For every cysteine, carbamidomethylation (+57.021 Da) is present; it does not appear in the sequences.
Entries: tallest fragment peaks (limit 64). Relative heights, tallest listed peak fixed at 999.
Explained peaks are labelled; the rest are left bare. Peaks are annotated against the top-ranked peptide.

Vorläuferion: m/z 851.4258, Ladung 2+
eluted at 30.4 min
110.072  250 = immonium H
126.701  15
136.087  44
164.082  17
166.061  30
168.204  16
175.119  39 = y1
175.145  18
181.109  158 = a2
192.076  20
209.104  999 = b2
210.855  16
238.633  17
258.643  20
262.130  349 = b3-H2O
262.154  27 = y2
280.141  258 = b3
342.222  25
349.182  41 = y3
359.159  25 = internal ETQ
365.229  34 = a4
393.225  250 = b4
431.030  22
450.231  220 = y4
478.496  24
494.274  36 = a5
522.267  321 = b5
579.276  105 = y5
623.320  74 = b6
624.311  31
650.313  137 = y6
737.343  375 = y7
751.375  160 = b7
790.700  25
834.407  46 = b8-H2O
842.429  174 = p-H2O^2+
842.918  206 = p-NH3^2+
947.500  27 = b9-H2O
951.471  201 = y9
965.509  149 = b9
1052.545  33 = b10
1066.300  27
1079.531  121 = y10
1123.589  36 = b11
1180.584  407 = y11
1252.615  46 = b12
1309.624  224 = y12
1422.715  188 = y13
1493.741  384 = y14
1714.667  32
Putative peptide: HAALETQTLSAETSSR
Confidence: 99%
Molecular formula: C69H116N22O28; Monoisotopic mass: 1700.8329 Da; Bond coverage: 13 of 15; Protein: Mucin-20 (MUC20, Q8N307); Position in protein: 52-67

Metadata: The sample material stems from Homo sapiens. Tandem mass spectra were obtained by HCD.